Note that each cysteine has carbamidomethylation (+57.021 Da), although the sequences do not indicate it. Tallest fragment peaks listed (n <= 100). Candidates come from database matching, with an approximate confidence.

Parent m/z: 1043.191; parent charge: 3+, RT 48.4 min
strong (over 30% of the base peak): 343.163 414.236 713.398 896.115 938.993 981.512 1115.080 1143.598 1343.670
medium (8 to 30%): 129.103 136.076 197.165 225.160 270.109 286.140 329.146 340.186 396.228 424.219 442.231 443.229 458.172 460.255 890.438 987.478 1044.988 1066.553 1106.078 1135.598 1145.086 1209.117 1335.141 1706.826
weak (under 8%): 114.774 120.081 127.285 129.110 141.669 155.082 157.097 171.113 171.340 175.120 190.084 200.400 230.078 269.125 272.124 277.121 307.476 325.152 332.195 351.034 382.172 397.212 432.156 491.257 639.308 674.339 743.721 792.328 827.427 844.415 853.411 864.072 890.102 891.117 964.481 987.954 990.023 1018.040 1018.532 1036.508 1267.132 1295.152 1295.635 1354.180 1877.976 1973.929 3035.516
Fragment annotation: 332.195 = y3 +GQK, 460.255 = y4 +Q, 713.398 = y7 +PGV, 827.427 = y8 +N, 981.512 = y10 +PG, 491.257 = y10++, 938.993 = y19++, 1018.040 = y21++ +GT, 1066.553 = y22++ +P, 1115.080 = y23++ +P, 1143.598 = y24++ +G, 1209.117 = y25++ +M, 1295.152 = y27++ +GD, 1343.670 = y28++ +P, 157.097 = b2 +GV, 272.124 = b3 +D, 329.146 = b4 +G, 442.231 = b5 +L, 443.229 = y4-NH3, 964.481 = y10-NH3, 1106.078 = y23-H2O++, 1335.141 = y28-NH3++, 424.219 = b5-H2O, 129.103 = a2, 414.236 = a5, 155.082 = int. PG, 171.113 = int. GL, 269.125 = int. PGN, 270.109 = int. PGD, 286.140 = int. DGL, 458.172 = int. PGDMG, 120.081 = imm. F
Rank 1: GVDGLPGDMGPPGTPGRPGFNGLPGNPGVQGQK (high, 99%)
Molecular formula: C135H211N41O43S; Bonds covered: 16 of 32; Organism: Homo sapiens

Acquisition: Species sampled: Homo sapiens. Protease for the digest: trypsin. The method of fragmentation was HCD.